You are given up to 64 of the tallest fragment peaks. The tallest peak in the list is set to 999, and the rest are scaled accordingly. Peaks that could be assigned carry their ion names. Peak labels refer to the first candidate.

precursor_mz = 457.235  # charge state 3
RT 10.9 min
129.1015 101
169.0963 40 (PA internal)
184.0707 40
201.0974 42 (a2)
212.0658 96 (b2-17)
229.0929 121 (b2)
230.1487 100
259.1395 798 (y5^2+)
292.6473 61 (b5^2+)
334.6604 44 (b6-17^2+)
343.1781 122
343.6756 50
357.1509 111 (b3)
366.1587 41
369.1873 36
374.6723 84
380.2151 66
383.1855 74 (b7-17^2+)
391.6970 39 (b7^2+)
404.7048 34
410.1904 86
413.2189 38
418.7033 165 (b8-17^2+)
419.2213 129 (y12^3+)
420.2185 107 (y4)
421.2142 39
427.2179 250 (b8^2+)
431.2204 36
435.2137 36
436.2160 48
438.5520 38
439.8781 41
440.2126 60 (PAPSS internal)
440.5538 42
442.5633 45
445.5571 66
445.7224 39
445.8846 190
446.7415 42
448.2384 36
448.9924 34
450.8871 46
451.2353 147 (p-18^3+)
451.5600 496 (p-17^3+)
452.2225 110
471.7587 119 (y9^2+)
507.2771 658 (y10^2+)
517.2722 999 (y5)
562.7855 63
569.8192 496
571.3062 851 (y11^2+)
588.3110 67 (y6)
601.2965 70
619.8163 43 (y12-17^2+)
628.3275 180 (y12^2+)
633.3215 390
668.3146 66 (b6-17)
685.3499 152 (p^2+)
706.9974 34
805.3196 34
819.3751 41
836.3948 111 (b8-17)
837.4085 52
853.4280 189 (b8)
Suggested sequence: NNQARTPAPSSAR
Posterior probability: 99%
Modifications: none
Monoisotopic mass: 1368.6858 Da

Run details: Ions fragmented via HCD. The peptides are synthetic standards.